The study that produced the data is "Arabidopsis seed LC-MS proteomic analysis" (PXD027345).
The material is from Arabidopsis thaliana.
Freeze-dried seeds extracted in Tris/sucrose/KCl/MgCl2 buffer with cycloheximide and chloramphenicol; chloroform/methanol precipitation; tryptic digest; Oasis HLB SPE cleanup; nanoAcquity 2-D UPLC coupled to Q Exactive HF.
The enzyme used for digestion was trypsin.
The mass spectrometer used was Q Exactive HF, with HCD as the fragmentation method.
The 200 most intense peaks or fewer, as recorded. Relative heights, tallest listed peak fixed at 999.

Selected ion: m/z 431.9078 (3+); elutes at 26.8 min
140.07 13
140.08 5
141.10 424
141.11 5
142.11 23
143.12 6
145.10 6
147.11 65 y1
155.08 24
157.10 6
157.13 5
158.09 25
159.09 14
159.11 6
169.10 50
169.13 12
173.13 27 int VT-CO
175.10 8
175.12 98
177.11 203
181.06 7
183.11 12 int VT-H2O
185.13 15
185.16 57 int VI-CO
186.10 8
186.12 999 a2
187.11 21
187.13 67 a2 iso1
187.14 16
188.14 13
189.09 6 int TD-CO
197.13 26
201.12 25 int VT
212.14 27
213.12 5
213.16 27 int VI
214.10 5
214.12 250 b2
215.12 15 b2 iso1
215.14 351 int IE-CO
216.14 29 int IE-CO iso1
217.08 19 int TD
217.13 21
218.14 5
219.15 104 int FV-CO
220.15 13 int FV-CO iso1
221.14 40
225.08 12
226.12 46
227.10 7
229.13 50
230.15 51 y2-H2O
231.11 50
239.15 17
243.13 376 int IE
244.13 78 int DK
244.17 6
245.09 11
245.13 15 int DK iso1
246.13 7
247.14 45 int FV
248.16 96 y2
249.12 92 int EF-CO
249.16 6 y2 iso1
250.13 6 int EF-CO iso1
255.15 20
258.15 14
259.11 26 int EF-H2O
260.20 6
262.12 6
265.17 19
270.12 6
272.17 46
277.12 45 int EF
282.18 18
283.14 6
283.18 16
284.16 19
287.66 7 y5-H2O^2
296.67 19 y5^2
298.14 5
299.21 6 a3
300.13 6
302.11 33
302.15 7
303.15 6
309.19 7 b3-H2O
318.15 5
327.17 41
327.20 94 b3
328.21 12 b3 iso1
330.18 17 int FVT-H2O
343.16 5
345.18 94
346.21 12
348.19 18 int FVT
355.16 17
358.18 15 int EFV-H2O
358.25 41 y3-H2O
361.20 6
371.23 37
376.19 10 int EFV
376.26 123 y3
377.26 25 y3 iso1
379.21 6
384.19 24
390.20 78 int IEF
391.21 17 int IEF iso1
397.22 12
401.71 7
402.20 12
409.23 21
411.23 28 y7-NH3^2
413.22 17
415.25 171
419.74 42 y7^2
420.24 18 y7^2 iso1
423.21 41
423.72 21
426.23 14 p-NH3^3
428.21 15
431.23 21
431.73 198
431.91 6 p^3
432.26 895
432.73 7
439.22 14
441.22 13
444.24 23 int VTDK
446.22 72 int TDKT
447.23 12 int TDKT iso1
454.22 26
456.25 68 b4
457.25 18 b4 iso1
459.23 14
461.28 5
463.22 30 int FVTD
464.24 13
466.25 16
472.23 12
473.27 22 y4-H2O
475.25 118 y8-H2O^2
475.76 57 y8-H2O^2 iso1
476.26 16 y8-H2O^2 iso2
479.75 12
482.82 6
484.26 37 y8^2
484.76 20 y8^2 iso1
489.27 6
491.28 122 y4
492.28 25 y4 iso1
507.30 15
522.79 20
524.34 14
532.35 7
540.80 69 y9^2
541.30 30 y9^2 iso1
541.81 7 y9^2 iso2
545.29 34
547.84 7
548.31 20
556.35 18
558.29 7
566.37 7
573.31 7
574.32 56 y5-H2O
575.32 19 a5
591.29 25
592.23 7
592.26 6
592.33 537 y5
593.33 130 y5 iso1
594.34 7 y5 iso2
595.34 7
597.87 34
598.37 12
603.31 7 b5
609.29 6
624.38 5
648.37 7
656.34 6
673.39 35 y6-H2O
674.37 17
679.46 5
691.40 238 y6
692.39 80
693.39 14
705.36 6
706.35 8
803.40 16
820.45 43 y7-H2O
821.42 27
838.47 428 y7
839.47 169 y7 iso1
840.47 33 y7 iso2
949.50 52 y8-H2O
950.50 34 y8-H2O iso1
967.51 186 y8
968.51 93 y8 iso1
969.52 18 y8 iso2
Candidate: (cam)-GVIEFVTDKTK
Estimated confidence: 0.70
Observed mass: 1292.702 Da